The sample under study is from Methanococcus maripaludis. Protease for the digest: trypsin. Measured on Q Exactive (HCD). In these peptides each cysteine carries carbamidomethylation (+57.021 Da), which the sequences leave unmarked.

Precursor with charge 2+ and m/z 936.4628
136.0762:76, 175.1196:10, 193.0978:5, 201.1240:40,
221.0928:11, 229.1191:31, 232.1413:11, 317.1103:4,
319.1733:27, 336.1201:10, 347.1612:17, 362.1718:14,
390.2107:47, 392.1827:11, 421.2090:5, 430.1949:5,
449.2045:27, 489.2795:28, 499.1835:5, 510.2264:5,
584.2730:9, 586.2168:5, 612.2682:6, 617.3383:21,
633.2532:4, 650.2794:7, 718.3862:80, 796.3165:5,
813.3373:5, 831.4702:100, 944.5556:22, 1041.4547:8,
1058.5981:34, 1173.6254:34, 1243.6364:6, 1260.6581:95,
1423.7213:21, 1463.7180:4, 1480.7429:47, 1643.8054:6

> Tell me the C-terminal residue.
Arginine, written R.

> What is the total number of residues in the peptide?
Residue count: 17.

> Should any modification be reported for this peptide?
Modifications to report: none.

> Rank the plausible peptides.
- DLYGYSDNIITQVASGR (very strong, 99%)

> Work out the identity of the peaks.
136.0762 [Imm-Y] | 175.1196 [y1] | 193.0978 [int YG-CO] | 201.1240 [a2] | 221.0928 [int YG] | 229.1191 [b2] | 232.1413 [y2] | 317.1103 [int SDN] | 319.1733 [y3] | 390.2107 [y4] | 392.1827 [b3] | 421.2090 [a4] | 430.1949 [int SDNI] | 449.2045 [b4] | 489.2795 [y5] | 584.2730 [a5] | 612.2682 [b5] | 617.3383 [y6] | 718.3862 [y7] | 796.3165 [b7-H2O] | 831.4702 [y8] | 944.5556 [y9] | 1041.4547 [b9] | 1058.5981 [y10] | 1173.6254 [y11] | 1243.6364 [y12-NH3] | 1260.6581 [y12] | 1423.7213 [y13] | 1463.7180 [y14-NH3] | 1480.7429 [y14] | 1643.8054 [y15]

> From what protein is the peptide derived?
Archaeal glutamate synthase [NADPH] (gltB, A0A2L1CAS6), residues 217 to 233; the same sequence is also encoded elsewhere (other genes: 2).

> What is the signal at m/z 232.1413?
m/z 232.1413 represents y2, namely the last 2 residues (GR), charge 1+.

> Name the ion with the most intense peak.
m/z 831.4702 is assigned as y8, that is, the last 8 residues (ITQVASGR), charge 1+.

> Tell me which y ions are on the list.
y1, y2, y3, y4, y5, y6, y7, y8, y9, y10, y11, y12, y13, y14 and y15.